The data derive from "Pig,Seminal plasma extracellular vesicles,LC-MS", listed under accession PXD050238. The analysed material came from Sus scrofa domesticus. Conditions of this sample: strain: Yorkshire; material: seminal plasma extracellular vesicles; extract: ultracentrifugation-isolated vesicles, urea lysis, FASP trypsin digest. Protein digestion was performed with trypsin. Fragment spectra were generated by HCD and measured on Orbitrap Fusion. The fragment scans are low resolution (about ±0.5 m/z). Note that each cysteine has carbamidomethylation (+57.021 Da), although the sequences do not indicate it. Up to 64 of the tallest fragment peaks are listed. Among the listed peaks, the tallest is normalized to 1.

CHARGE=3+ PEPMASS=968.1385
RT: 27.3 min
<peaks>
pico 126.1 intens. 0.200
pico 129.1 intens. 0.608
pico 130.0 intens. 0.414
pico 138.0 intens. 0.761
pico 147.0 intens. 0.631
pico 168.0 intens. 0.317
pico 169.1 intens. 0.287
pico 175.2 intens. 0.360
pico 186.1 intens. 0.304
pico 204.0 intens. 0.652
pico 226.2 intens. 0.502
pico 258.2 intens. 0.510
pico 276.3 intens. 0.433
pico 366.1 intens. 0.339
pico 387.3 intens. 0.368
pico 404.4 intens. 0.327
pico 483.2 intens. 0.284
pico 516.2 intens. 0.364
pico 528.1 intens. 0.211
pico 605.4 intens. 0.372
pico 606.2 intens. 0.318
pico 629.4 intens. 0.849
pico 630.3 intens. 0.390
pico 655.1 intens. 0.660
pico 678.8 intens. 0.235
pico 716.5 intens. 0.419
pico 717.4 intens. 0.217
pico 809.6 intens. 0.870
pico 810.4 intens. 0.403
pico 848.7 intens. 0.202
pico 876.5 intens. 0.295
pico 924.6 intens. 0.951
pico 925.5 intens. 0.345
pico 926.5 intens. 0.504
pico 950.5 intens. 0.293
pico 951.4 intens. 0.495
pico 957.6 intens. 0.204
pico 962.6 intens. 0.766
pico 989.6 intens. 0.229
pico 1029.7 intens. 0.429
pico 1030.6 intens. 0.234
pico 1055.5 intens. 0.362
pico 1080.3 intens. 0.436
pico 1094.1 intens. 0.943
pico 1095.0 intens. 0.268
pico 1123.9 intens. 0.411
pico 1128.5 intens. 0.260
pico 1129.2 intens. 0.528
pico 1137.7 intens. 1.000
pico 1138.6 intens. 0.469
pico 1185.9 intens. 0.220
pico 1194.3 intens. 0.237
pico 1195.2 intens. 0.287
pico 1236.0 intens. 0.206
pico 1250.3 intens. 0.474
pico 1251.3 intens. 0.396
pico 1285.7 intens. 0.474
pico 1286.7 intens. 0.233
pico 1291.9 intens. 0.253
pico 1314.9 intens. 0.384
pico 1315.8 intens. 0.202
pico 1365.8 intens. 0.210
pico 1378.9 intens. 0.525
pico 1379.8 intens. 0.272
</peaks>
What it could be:
* LMDRPSPEPERPPDTEPLESPQQEK, probability 99%
Mods: none | Molecular formula: C123H196N34O45S | Bonds covered: 12 of 24 | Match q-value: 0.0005 | From protein: Uncharacterized protein (A0A8D1H4Y1) | Position in protein: 31-55 | Organism: Sus scrofa | Measured neutral mass: 2901.394 Da | Residues the ladder does not order: L1-D3, P5-E8, P9-R11, P12-D14, T15-E16, P17-L18, P21-Q22
Peak assignments: 129.1 y1-H2O; 276.3 y2; 404.4 y3; 516.2 b4; 629.4 y5; 630.3 y5 M+1; 655.1 b11²⁺; 716.5 y6; 717.4 y6 M+1; 809.6 b14²⁺; 848.7 y22³⁺; 924.6 b16²⁺; 926.5 b8; 962.6 prec-H2O³⁺; 1029.7 b18²⁺; 1055.5 y9; 1094.1 b19²⁺; 1137.7 b20²⁺; 1185.9 b21²⁺ or y21-NH3²⁺; 1194.3 y21²⁺; 1250.3 b22²⁺; 1285.7 y11; 1286.7 y11 M+1; 1378.9 b24²⁺